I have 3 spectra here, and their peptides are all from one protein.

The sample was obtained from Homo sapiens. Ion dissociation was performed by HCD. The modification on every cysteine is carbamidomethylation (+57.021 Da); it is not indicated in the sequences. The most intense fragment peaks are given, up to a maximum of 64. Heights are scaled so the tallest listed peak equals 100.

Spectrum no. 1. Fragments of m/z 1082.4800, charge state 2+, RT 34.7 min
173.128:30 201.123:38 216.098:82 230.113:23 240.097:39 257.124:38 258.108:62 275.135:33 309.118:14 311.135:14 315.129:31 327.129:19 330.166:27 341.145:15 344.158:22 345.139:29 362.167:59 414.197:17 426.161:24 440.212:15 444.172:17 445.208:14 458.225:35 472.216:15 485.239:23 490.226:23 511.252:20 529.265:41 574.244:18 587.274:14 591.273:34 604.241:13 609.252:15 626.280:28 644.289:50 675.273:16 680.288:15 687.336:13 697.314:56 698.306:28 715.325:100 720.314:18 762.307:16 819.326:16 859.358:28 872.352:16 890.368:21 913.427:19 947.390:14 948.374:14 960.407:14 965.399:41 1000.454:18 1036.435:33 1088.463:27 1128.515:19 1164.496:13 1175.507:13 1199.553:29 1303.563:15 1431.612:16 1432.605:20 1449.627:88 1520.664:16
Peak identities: 173.13 a2 | 201.12 b2 | 216.10 SQ internal | 230.11 TQ internal | 257.12 y3-H2O | 258.11 y3-NH3 | 275.14 y3 | 315.13 QAD internal | 330.17 b3 | 344.16 y4-H2O | 345.14 y4-NH3 | 362.17 y4 | 414.20 PTSQ internal | 440.21 b4-H2O | 444.17 EQAD internal | 458.23 b4 | 472.22 y5-H2O | 485.24 PTSQA internal | 490.23 y5 | 511.25 b5-H2O | 529.27 b5 | 574.24 y6-NH3 | 591.27 y6 | 626.28 b6-H2O | 644.29 b6 | 697.31 b7-H2O | 698.31 b7-NH3 | 715.33 b7 | 720.31 y7 | 890.37 y9-H2O | 913.43 b9 | 947.39 y10-H2O | 948.37 y10-NH3 | 965.40 y10 | 1000.45 b10 | 1036.44 y11 | 1128.52 b11 | 1164.50 y12 | 1199.55 b12 | 1431.61 y15-H2O | 1432.61 y15-NH3 | 1449.63 y15 | 1520.66 y16
Best candidate: SLEQADAPTSQAGGMETQSQGA
Chance of being right: 0.99
Other candidates: none

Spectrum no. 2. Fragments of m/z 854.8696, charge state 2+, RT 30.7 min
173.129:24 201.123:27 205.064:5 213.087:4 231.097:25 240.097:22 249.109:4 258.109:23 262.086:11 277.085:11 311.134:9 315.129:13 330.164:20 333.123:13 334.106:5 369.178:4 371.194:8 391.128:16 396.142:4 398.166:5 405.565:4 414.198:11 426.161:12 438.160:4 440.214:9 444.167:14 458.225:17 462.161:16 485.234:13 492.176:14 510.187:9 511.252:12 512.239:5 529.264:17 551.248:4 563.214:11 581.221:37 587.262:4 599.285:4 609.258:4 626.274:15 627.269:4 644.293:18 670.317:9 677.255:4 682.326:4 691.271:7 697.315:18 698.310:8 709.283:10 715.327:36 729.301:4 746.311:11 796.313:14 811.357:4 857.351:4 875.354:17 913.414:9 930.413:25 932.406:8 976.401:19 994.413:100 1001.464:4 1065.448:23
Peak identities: 173.13 a2 | 201.12 b2 | 205.06 GM[Oxidation] internal | 231.10 y2-H2O | 240.10 EQ-H2O internal | 249.11 y2 | 258.11 EQ internal | 262.09 GGM[Oxidation] internal | 277.09 M[Oxidation]E internal | 315.13 QAD internal | 330.16 b3 | 333.12 AGGM[Oxidation] internal | 334.11 GM[Oxidation]E internal | 371.19 LEQ internal | 391.13 GGM[Oxidation]E internal | 396.14 y3 | 414.20 PTSQ internal | 440.21 b4-H2O | 458.23 b4 | 485.23 PTSQA internal | 492.18 y5-H2O | 510.19 y5 | 511.25 b5-H2O | 512.24 b5-NH3 | 529.26 b5 | 563.21 y6-H2O | 581.22 y6 | 626.27 b6-H2O | 627.27 b6-NH3 | 644.29 b6 | 691.27 y7-H2O | 697.32 b7-H2O | 709.28 y7 | 715.33 b7 | 796.31 y8 | 913.41 b9 | 930.41 y10-CH4SO | 976.40 y10-H2O | 994.41 y10 | 1065.45 y11
Best candidate: SLEQADAPTSQAGGM[Oxidation]ET
Chance of being right: 0.99
Other candidates: none

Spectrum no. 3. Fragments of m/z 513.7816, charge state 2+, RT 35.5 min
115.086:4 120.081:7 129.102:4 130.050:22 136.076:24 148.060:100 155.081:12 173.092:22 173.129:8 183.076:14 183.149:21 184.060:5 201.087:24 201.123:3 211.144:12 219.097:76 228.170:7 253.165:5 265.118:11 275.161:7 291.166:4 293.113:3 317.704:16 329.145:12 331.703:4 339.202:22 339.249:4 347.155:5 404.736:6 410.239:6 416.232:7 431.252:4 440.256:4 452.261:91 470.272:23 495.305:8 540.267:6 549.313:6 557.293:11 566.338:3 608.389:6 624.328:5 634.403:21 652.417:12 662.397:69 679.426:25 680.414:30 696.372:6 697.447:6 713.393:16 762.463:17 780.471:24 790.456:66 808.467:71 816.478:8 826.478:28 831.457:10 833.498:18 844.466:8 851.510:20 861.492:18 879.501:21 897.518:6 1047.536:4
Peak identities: 130.05 y1-H2O | 148.06 y1 | 173.09 a2 | 183.08 b2-H2O | 183.15 PL-CO internal | 201.09 b2 | 211.14 PL internal | 219.10 y2 | 275.16 b5-H2O++ | 329.15 y3-H2O | 331.70 b6-H2O++ | 339.20 PLQ internal | 347.16 y3 | 404.74 b7++ | 410.24 PLQA internal | 431.25 b8-H2O++ | 440.26 b8++ | 452.26 b4-H2O | 470.27 b4 | 495.31 RPLQ internal | 540.27 y5-NH3 | 549.31 b5-H2O | 557.29 y5 | 652.42 a6 | 662.40 b6-H2O | 680.41 b6 | 696.37 y6-NH3 | 713.39 y6 | 780.47 a7 | 790.46 b7-H2O | 808.47 b7 | 826.48 y7 | 851.51 a8 | 861.49 b8-H2O | 879.50 b8 | 897.52 y8
Best candidate: EALRPLQAE
Chance of being right: 0.99
Other candidates: none

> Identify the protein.
Syncoilin (SYNC, Q9H7C4).

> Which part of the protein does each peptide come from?
EALRPLQAE (373-381), SLEQADAPTSQAGGMET (460-476), SLEQADAPTSQAGGMETQSQGA (460-481).

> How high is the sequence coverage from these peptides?
Covered: 31 of 482 residues = 6%.